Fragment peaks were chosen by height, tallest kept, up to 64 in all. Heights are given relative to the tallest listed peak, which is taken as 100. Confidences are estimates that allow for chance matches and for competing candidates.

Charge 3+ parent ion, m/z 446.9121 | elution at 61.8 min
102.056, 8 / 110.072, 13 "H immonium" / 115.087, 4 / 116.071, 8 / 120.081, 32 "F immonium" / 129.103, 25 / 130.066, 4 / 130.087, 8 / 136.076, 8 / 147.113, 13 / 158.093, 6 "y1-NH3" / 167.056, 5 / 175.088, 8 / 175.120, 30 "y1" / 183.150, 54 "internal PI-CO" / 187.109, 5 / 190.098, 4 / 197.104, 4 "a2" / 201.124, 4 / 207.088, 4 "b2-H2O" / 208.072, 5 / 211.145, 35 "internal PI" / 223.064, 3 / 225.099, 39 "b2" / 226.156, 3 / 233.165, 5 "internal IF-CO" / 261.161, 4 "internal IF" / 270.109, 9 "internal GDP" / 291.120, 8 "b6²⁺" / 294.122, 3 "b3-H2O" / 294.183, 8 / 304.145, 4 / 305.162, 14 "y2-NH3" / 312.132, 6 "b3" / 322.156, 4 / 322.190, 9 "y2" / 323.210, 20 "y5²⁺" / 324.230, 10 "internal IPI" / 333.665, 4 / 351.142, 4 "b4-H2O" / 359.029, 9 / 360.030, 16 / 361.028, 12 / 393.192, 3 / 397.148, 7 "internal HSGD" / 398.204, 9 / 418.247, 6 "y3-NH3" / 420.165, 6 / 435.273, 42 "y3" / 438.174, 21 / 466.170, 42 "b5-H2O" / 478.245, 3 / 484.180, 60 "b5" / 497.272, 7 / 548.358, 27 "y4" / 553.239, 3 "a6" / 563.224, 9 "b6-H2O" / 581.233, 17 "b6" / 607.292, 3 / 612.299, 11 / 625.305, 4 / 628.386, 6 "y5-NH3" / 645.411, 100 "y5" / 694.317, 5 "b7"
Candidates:
1. SHSGDPIPIIFR, 99%
PTMs: none
Theoretical neutral mass: 1337.7092 Da
Precursor mass error: +3.9 ppm
Share of listed intensity explained: 72%
Bond coverage: 9 of 11
Species: Kuenenia stuttgartiensis
Precursor neutral mass: 1337.714 Da
Order not shown by the fragments: S1-H2, G4-D5

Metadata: Species listed for the study: Candidatus Kuenenia stuttgartensis and Candidatus Brocadia sapporoensis. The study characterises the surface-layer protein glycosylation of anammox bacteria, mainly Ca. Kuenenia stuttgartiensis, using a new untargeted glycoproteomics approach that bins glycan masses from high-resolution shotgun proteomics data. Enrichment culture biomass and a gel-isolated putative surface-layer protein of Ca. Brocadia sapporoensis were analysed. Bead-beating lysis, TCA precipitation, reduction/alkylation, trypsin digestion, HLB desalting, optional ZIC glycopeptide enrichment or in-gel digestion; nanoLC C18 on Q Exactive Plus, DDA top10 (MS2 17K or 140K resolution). Peptides were produced with trypsin as the protease. The peptide ions were fragmented by HCD.